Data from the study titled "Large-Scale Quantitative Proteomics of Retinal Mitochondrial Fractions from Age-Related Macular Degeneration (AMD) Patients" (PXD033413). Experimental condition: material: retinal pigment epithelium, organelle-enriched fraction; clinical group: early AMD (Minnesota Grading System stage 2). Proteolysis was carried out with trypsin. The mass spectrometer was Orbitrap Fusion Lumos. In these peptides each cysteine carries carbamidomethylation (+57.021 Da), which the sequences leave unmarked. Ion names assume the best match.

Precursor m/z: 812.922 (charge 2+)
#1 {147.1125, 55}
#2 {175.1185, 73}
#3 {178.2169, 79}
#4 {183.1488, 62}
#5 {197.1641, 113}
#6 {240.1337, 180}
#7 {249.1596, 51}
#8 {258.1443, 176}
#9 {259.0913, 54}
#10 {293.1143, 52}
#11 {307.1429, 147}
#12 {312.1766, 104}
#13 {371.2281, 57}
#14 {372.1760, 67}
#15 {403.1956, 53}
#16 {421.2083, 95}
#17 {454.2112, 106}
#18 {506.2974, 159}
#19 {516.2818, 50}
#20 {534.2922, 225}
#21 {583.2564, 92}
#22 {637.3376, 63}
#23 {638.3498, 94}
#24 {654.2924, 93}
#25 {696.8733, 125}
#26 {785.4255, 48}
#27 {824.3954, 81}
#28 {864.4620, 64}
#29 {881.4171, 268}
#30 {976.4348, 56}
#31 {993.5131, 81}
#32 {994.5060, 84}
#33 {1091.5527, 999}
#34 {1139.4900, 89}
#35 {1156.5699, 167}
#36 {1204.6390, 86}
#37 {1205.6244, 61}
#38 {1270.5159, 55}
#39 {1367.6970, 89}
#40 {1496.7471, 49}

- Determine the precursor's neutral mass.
  Applying (m/z − 1.00728) × 2 yields 1623.829 Da.

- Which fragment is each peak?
  147.1125 y1
240.1337 b2-H2O
258.1443 b2
293.1143 internal EY
307.1429 y2
403.1956 b3-H2O
421.2083 b3
454.2112 y3
506.2974 a4
516.2818 b4-H2O
534.2922 b4
583.2564 y4
654.2924 y5
824.3954 y7
881.4171 y8
994.5060 y9
1091.5527 y10
1204.6390 y11
1367.6970 y12
1496.7471 y13

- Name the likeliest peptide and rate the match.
    KEYLPIGGLAEFCK	99%

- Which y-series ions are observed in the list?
  y1, y2, y3, y4, y5, y7, y8, y9, y10, y11, y12 and y13.

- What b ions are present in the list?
  b2, b3 and b4.